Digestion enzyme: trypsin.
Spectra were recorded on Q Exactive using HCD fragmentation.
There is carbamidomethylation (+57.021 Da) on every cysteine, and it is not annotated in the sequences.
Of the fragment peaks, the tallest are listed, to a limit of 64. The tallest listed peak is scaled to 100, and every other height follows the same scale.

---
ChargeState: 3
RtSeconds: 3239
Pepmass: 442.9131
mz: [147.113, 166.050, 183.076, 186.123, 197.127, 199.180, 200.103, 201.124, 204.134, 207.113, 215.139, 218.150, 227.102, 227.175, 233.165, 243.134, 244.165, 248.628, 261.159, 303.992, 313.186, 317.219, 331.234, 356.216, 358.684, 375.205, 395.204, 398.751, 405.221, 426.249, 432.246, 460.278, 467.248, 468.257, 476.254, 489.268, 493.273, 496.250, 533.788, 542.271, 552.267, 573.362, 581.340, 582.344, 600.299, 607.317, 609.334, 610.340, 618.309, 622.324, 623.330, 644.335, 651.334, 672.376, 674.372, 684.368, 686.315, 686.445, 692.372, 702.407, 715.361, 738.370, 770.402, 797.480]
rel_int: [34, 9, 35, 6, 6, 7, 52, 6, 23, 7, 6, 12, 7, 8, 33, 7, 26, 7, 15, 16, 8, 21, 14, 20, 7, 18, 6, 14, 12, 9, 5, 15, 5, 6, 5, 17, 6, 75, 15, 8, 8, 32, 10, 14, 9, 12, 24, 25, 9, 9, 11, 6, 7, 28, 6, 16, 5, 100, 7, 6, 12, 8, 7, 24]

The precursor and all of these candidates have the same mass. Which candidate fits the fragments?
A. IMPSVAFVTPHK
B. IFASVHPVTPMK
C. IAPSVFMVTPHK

B, which is IFASVHPVTPMK.

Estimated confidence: 0.99
What each peak is:
- 147.113: y1
- 233.165: a2
- 672.376: y6
- 375.205: y3
- 489.268: y9-H2O(2+)
- 533.788: y10(2+)
- 261.159: b2
- 607.317: y11(2+)
- 405.221: y7(2+)
- 476.254: y4